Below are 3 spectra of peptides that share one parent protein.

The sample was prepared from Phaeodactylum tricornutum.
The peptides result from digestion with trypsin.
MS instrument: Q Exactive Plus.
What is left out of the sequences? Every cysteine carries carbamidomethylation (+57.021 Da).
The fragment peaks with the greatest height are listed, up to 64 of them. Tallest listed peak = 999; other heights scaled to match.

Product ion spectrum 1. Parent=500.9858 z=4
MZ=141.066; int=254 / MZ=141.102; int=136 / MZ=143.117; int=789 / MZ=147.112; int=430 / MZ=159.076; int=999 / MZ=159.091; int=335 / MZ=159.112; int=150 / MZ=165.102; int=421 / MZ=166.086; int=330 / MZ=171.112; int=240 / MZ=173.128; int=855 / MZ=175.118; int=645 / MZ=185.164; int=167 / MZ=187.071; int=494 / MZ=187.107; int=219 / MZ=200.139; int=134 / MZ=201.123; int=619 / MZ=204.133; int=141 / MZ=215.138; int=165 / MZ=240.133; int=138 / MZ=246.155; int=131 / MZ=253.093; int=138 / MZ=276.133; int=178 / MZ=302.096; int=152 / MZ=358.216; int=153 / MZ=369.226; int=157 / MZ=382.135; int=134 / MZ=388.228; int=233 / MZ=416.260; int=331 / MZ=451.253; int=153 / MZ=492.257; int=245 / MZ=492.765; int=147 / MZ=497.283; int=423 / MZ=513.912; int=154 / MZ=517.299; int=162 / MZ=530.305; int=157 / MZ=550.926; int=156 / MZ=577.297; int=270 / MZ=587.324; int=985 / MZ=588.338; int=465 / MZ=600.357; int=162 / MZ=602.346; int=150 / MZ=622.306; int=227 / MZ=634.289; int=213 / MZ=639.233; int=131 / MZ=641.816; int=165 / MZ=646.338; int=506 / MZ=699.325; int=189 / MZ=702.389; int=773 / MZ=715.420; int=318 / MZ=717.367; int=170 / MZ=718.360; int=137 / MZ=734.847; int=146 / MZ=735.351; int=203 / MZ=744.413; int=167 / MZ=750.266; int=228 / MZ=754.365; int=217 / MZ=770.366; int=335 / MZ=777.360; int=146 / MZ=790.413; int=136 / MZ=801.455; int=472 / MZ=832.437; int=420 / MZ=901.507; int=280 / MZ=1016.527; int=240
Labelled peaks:
175.118 y1
246.155 y2
416.260 y4
530.305 y5
587.324 y6
715.420 y7
358.216 y7 2+
451.253 y8 2+
1016.527 y9
577.297 y10 2+
641.816 y11 2+
699.325 y12 2+
734.847 y13 2+
770.366 y14 2+
513.912 y14 3+
187.071 b2
159.076 a2
382.135 int(DEH)
159.091 immonium W
735.351 y13 2+ 13C
Peptide candidates:
#1 DAFQAADEHDWKGNGLAR, 0.99

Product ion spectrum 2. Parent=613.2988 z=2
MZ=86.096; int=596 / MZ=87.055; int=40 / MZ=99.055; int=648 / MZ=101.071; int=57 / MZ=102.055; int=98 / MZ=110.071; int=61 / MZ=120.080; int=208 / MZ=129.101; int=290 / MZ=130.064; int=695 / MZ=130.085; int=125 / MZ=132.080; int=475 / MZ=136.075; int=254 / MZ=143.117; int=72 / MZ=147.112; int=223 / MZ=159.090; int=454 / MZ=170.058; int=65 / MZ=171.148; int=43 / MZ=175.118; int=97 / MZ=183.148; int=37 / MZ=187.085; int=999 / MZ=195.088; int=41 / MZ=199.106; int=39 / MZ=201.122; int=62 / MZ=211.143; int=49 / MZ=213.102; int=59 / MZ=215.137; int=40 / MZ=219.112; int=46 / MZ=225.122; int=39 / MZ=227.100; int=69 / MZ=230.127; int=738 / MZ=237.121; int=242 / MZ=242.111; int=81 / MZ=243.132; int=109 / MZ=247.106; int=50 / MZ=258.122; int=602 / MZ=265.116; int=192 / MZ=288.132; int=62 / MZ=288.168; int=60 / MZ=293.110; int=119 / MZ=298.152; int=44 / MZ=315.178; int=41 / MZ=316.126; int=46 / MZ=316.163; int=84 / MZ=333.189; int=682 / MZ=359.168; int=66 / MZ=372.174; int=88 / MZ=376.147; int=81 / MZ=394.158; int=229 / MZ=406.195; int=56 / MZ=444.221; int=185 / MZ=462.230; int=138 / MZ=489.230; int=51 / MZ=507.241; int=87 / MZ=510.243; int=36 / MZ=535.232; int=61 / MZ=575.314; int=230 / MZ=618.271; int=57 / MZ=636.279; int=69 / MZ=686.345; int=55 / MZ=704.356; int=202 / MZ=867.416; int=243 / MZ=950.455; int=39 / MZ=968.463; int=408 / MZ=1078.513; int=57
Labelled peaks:
147.112 y1
333.189 y2
462.230 y3
575.314 y4
704.356 y5
867.416 y6
968.463 y7
258.122 b2
359.168 b3
129.101 y1-H2O
130.085 y1-NH3
315.178 y2-H2O
316.163 y2-NH3
444.221 y3-H2O
686.345 y5-H2O
950.455 y7-H2O
230.127 a2
215.137 int(EL-CO)
225.122 int(EL-H2O)
237.121 int(TY-CO)
243.132 int(EL)
247.106 int(TY-H2O)
265.116 int(TY)
288.132 int(WT)
293.110 int(YE)
316.126 int(EW)
372.174 int(ELE)
376.147 int(TYE-H2O)
394.158 int(TYE)
406.195 int(YEL)
507.241 int(TYEL)
535.232 int(YELE)
86.096 immonium L/I
102.055 immonium E
136.075 immonium Y
159.090 immonium W
Peptide candidates:
#1 AWTYELEWK, 0.99

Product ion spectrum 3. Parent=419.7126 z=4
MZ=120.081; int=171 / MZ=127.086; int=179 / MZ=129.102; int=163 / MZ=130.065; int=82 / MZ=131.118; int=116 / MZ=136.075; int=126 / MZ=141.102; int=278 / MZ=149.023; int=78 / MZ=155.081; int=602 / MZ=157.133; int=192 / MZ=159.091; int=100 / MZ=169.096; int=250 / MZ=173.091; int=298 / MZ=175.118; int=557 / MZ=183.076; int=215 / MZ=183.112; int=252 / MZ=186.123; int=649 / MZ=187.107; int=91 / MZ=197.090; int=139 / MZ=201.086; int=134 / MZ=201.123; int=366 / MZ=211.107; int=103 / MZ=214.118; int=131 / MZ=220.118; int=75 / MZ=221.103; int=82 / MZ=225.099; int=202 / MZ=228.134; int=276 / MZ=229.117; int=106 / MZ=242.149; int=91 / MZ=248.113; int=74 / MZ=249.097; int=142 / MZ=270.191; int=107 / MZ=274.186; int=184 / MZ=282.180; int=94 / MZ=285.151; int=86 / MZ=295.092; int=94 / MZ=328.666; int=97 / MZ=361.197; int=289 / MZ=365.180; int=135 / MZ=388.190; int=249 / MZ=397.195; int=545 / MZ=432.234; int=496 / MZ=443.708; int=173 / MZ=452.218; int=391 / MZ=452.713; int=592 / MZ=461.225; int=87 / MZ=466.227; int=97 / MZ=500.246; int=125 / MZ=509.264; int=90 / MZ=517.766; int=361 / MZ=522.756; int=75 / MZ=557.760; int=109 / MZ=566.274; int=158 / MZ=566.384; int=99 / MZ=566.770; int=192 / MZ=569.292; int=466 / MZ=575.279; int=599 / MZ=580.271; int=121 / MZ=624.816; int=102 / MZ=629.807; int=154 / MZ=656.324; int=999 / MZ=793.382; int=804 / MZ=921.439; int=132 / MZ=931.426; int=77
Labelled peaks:
175.118 y1
361.197 y2
432.234 y3
569.292 y4
285.151 y4 2+
656.324 y5
328.666 y5 2+
793.382 y6
397.195 y6 2+
921.439 y7
461.225 y7 2+
517.766 y8 2+
575.279 y9 2+
624.816 y10 2+
201.086 b2
388.190 y6-H2O 2+
452.218 y7-H2O 2+
452.713 y7-NH3 2+
566.274 y9-H2O 2+
566.770 y9-NH3 2+
183.076 b2-H2O
173.091 a2
186.123 int(NV-CO)
201.123 int(DL-CO)
214.118 int(NV)
225.099 int(HS)
228.134 int(LN)
229.117 int(DL)
242.149 int(LQ)
159.091 immonium W
Peptide candidates:
#1 EALNVDLQHSHAWR, 0.99

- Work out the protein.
  Carboxypeptidase (PTTT1_LOCUS52759, A0A8J9SG90).

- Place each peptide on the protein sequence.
  EALNVDLQHSHAWR (290-303), AWTYELEWK (353-361), DAFQAADEHDWKGNGLAR (364-381).

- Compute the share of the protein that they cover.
  Of 419 residues, they cover 41 (10%).